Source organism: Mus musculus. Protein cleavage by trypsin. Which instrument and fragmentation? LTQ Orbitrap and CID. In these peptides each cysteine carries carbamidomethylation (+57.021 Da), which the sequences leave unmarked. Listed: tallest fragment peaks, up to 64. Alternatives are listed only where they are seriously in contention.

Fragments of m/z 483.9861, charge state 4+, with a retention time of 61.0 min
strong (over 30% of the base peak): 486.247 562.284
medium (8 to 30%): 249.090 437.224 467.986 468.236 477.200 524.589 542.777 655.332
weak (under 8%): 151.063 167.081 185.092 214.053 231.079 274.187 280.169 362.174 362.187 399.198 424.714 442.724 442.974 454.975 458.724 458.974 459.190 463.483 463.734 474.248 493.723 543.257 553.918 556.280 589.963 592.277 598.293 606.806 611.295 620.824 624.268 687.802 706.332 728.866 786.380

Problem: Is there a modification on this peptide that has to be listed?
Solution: Yes, modified as follows: oxidation on M2.

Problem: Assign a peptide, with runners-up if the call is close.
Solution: TM(ox)LDFPQHVSSDREVR (0.99)

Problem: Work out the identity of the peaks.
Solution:
185.09 b2-CH4SO
231.08 b2-H2O
249.09 b2
274.19 y2
280.17 y4 2+
362.17 b3
362.19 y9 3+
424.71 y7 2+
437.22 y11 3+
458.72 y15 4+
458.97 y15 4+ iso1
459.19 b4-H2O
467.99 parent-CH4SO 4+
468.24 parent-CH4SO 4+ iso1
474.25 y8 2+
477.20 b4
486.25 y12 3+
493.72 b8 2+
524.59 y13 3+
542.78 y9 2+
543.26 b9 2+
553.92 b14 3+
562.28 y14 3+
598.29 y10-NH3 2+
606.81 y10 2+
611.30 y15 3+
624.27 b5
655.33 y11 2+
687.80 b12 2+
728.87 y12 2+
786.38 y13 2+